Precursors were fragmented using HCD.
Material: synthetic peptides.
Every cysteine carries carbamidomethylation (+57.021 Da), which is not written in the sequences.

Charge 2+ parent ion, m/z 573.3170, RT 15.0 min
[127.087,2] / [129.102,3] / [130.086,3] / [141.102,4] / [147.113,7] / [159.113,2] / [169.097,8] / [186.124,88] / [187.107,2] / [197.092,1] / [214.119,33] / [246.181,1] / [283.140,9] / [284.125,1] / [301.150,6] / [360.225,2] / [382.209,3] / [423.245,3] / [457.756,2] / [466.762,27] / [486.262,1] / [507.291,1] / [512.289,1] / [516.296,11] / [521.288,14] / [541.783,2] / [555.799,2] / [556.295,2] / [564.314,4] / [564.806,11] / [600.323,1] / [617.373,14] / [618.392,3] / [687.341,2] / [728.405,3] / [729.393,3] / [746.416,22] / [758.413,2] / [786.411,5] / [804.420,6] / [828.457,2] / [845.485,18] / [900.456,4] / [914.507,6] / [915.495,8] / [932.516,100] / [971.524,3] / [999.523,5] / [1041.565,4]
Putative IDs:
1. NVSVETRNVK (0.99)
PTMs: none
Formula: C47H84N16O17
Precursor error: -0.5 ppm
Share of listed intensity explained: 90%
Fragment assignments:
147.113,y1
246.181,y2
360.225,y3
617.373,y5
746.416,y6
845.485,y7
423.245,y7(2+)
932.516,y8
466.762,y8(2+)
516.296,y9(2+)
214.119,b2
301.150,b3
786.411,b7
900.456,b8
999.523,b9
129.102,y1-18
130.086,y1-17
728.405,y6-18
729.393,y6-17
828.457,y7-17
914.507,y8-18
915.495,y8-17
457.756,y8-18(2+)
507.291,y9-18(2+)
197.092,b2-17
283.140,b3-18
284.125,b3-17
382.209,b4-18
186.124,a2
758.413,a7
971.524,a9
564.314,precursor-18(2+)
564.806,precursor-17(2+)
159.113,int(VS-28)
169.097,int(VS-18)
187.107,int(VS)